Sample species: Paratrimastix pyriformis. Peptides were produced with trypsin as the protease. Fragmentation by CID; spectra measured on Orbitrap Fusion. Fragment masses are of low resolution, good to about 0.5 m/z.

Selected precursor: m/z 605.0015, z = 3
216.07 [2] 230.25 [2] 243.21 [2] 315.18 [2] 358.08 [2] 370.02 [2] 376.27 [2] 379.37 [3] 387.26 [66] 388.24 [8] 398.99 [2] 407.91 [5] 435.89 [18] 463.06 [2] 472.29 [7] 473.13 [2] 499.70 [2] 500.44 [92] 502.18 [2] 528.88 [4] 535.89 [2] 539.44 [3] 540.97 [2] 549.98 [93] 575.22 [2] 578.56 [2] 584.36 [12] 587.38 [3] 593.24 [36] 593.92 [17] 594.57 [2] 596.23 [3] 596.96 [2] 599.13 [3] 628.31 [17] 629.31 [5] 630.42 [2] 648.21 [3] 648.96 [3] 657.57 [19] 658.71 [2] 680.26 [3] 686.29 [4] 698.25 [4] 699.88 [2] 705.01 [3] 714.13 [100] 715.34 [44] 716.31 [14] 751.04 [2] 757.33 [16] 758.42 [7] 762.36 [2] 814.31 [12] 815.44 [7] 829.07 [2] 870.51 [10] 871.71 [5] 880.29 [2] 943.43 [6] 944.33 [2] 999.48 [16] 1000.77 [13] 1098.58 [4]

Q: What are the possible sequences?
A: (+229.16)-IVEDALEVSQLPDR
Confidence in the match: confident, 99%

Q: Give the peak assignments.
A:
714.13	b11 2+
549.98	b8 2+
500.44	b7 2+
387.26	y3
715.34	y6
593.24	b9 2+
657.57	b10 2+
435.89	b6 2+
628.31	y5
757.33	b5
999.48	b7
716.31	y6 isotope
584.36	b9-H2O 2+
814.31	y7
870.51	b6
388.24	y3 isotope
815.44	y7 isotope
758.42	b5 isotope
472.29	y8 2+
943.43	y8
407.91	y7 2+
629.31	y5 isotope
871.71	b6 isotope
1098.58	b8
528.88	y9 2+
705.01	b11-H2O 2+
762.36	b12 2+
944.33	y8 isotope

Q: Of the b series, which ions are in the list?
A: b5, b6, b7, b8, b9, b10, b11 and b12.

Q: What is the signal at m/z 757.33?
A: The ion b5 gives the peak at m/z 757.33; it corresponds to the first 5 residues (IVEDA), charge 1+.